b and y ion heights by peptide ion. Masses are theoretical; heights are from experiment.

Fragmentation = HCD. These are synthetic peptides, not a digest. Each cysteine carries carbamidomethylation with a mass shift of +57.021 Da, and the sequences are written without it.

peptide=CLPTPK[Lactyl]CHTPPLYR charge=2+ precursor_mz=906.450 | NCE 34
175.119 252 y1
338.182 73 y2
548.319 80 y4
645.372 999 y5
746.420 244 y6
769.391 46 b6
883.478 259 y7

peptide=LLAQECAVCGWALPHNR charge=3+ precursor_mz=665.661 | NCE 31
175.119 526 y1
213.614 17 y3++
227.175 384 b2
262.140 178 y4++
289.162 92 y2
298.213 49 b3
318.682 40 y5++
426.221 95 y3
426.271 25 b4
447.241 19 y7++
475.751 17 y8++
523.274 999 y4
555.314 21 b5
555.767 39 y9++
605.301 14 y10++
636.358 205 y5
640.819 51 y11++
707.395 283 y6
715.344 19 b6
720.835 45 y12++
785.356 70 y13++
786.381 63 b7
849.385 18 y14++
884.904 57 y15++
893.474 87 y7
950.495 131 y8
1045.480 55 b9
1102.502 13 b10
1110.526 144 y9
1209.595 59 y10
1280.632 29 y11
1569.705 7 y13

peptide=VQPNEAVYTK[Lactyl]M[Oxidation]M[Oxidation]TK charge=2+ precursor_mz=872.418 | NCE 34
147.113 242 y1
228.134 562 b2
395.196 154 y3
542.231 154 y4
742.347 323 y5
758.855 295 y12++
843.395 471 y6
1006.458 999 y7
1105.527 358 y8
1176.564 281 y9
1516.702 430 y12

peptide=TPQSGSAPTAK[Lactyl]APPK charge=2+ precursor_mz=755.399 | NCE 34
147.113 72 y1
199.108 104 b2
244.166 219 y2
327.166 23 b3
341.218 999 y3
412.255 157 y4
414.198 58 b4
441.258 22 y8++
471.220 14 b5
558.252 21 b6
612.372 34 y5
629.289 55 b7
683.409 27 y6
704.875 135 y14++
784.456 21 y7
881.509 370 y8
898.427 16 b10
952.546 90 y9
1039.578 83 y10
1096.600 189 y11
1098.543 23 b11
1169.580 48 b12
1183.632 306 y12
1311.690 80 y13

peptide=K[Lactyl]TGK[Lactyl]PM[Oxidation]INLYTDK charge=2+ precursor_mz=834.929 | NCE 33
147.113 191 y1
262.140 120 y2
302.171 528 b2
359.193 420 b3
363.187 223 y3
515.766 21 b8++
526.251 227 y4
555.779 139 y9++
559.309 275 b4
639.335 132 y5
655.837 23 y10++
753.378 216 y6
803.397 71 b6
866.462 160 y7
1013.497 49 y8
1030.524 62 b8
1110.550 999 y9
1306.671 33 b10
1310.666 46 y10
1367.688 199 y11
1468.735 58 y12

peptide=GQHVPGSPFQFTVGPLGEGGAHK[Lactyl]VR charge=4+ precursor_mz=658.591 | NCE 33
175.119 152 y1
186.087 15 b2
260.137 94 b5++
274.187 97 y2
306.185 37 y4++
323.146 346 b3
332.164 22 b7++
341.703 13 y5++
370.214 15 y6++
380.690 196 b8++
398.219 67 y11+++
398.725 84 y7++
417.226 11 y12+++
422.215 503 b4
454.225 115 b9++
463.246 54 y8++
474.303 118 y3
491.757 269 y9++
518.254 101 b10++
519.267 57 b5
548.299 99 y10++
576.289 31 b6
591.788 20 b11++
596.825 538 y11++
611.362 141 y4
625.336 999 y12++
642.312 29 b12++
663.321 221 b7
674.870 289 y13++
682.399 77 y5
725.394 177 y14++
739.421 131 y6
796.442 613 y7
798.928 130 y15++
853.936 33 b17++
862.958 29 y16++
907.442 139 b9
925.485 232 y8
982.506 741 y9
1035.501 104 b10
1095.591 202 y10
1192.643 143 y11
1249.665 250 y12
1348.733 32 y13
1449.781 20 y14

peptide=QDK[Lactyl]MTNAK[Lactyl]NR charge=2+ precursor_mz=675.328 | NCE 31
175.119 184 y1
244.093 142 b2
289.162 230 y2
388.206 2 y6++
444.209 347 b3
453.727 4 y7++
489.278 225 y3
553.785 21 y8++
560.315 357 y4
674.358 473 y5
775.406 999 y6
790.340 5 b6
906.446 611 y7
1106.562 203 y8
1221.589 84 y9

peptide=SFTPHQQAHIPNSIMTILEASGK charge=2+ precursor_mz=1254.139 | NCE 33
291.166 392 y3
362.203 313 y4
604.330 348 y6
1034.480 630 b9
1147.564 999 b10
1360.714 605 y13

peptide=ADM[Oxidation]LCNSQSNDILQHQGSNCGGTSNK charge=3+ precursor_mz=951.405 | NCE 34
147.113 569 y1
187.071 366 b2
261.156 851 y2
449.235 999 y4
506.257 687 y5

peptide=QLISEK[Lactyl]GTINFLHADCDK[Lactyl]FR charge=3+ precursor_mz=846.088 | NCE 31
175.119 293 y1
242.150 999 b2
355.234 590 b3
442.266 110 b4
456.698 31 y6++
522.303 487 y3
571.309 47 b5
771.425 55 b6
883.420 88 y14++
950.467 33 b16++
1108.039 71 b18++

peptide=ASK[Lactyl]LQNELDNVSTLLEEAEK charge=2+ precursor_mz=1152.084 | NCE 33
147.113 184 y1
276.155 217 y2
347.193 326 y3
359.193 708 b3
472.277 284 b4
476.235 294 y4
605.278 488 y5
718.362 531 y6
831.446 304 y7
843.421 163 b7
932.494 186 y8
1019.526 999 y9
1118.594 172 y10
1232.637 359 y11
1347.664 410 y12
1460.748 359 y13
1589.791 153 y14
1703.833 198 y15